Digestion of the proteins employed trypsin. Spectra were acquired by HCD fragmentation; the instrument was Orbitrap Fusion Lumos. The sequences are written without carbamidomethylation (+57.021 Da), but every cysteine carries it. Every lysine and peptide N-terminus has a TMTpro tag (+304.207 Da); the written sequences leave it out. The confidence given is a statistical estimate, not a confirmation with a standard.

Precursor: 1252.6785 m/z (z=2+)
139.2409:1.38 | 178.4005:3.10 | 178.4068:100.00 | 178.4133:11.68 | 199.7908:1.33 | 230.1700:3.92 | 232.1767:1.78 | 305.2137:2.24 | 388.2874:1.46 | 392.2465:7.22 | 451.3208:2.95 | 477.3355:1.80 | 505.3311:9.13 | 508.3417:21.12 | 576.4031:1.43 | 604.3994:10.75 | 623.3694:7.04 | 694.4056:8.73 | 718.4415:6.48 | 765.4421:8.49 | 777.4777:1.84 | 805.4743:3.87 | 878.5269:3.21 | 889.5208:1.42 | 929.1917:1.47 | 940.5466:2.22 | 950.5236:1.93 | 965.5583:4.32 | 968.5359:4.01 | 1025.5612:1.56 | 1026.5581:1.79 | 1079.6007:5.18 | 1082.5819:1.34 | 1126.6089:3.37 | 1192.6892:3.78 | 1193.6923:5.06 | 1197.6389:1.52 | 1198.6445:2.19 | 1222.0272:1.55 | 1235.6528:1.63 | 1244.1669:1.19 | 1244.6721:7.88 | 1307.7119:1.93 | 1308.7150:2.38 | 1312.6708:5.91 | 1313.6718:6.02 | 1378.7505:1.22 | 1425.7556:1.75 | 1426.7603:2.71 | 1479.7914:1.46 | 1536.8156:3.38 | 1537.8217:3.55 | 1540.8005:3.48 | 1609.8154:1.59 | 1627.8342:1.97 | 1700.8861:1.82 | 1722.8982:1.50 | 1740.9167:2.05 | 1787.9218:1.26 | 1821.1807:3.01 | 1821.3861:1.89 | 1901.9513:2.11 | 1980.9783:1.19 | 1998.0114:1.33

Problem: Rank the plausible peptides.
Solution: SLVNSYGTADINSLAADGK, 0.99

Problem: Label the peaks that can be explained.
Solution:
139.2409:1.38 n/a | 178.4005:3.10 n/a | 178.4068:100.00 n/a | 178.4133:11.68 n/a | 199.7908:1.33 n/a | 230.1700:3.92 n/a | 232.1767:1.78 n/a | 305.2137:2.24 cleaved tag | 388.2874:1.46 n/a | 392.2465:7.22 b1 | 451.3208:2.95 y1 | 477.3355:1.80 a2 | 505.3311:9.13 b2 | 508.3417:21.12 y2 | 576.4031:1.43 a3 | 604.3994:10.75 b3 | 623.3694:7.04 y3 | 694.4056:8.73 y4 | 718.4415:6.48 b4 | 765.4421:8.49 y5 | 777.4777:1.84 a5 | 805.4743:3.87 b5 | 878.5269:3.21 y6 | 889.5208:1.42 n/a | 929.1917:1.47 n/a | 940.5466:2.22 a6 | 950.5236:1.93 b6-H2O | 965.5583:4.32 y7 | 968.5359:4.01 b6 | 1025.5612:1.56 b7 | 1026.5581:1.79 b7 isotope | 1079.6007:5.18 y8 | 1082.5819:1.34 n/a | 1126.6089:3.37 b8 | 1192.6892:3.78 y9 | 1193.6923:5.06 y9 isotope | 1197.6389:1.52 b9 | 1198.6445:2.19 b9 isotope | 1222.0272:1.55 n/a | 1235.6528:1.63 n/a | 1244.1669:1.19 precursor-NH3(2+) | 1244.6721:7.88 n/a | 1307.7119:1.93 y10 | 1308.7150:2.38 y10 isotope | 1312.6708:5.91 b10 | 1313.6718:6.02 b10 isotope | 1378.7505:1.22 y11 | 1425.7556:1.75 b11 | 1426.7603:2.71 b11 isotope | 1479.7914:1.46 y12 | 1536.8156:3.38 y13 | 1537.8217:3.55 y13 isotope | 1540.8005:3.48 n/a | 1609.8154:1.59 b13-NH3 | 1627.8342:1.97 n/a | 1700.8861:1.82 n/a | 1722.8982:1.50 b14-NH3 | 1740.9167:2.05 n/a | 1787.9218:1.26 n/a | 1821.1807:3.01 n/a | 1821.3861:1.89 n/a | 1901.9513:2.11 n/a | 1980.9783:1.19 n/a | 1998.0114:1.33 n/a

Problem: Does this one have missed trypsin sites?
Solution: Missed sites: 0.